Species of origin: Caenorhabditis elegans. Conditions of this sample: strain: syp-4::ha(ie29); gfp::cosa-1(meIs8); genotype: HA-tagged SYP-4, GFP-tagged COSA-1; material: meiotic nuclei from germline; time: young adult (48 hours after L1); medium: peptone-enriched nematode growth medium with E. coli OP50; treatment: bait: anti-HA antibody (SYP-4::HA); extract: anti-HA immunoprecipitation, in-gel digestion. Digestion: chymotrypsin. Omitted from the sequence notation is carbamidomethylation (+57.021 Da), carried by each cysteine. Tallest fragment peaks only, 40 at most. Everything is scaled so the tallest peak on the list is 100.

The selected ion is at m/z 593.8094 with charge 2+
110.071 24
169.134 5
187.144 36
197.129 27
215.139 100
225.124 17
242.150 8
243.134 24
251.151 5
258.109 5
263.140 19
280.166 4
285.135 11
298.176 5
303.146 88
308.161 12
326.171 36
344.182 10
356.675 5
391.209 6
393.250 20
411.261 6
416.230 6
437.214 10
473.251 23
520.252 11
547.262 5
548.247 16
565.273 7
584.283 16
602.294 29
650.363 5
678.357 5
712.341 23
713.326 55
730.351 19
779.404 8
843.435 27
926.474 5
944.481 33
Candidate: ELTLQEGLHF, probability 0.99
PTMs: none
Formula: C54H83N13O17
Bond coverage: 7 of 9
Protein: Probable enoyl-CoA hydratase, mitochondrial (ech-6, P34559)
Protein positions: 247-256
Taxon: Caenorhabditis elegans
Precursor neutral mass: 1185.604 Da
Residues the ladder does not order: E1-L2, H9-F10
Peak annotations: 110.071 immonium H; 215.139 a2; 225.124 b2-H2O; 242.150 internal-LQ; 243.134 b2; 251.151 internal-LH; 258.109 internal-QE; 285.135 y2-H2O; 303.146 y2; 326.171 b3-H2O; 344.182 b3; 356.675 y6-H2O^2; 416.230 y3; 437.214 internal-EGLH; 473.251 y4; 584.283 y5-H2O; 602.294 y5; 712.341 y6-H2O; 713.326 y6-NH3; 730.351 y6; 843.435 y7; 926.474 y8-H2O; 944.481 y8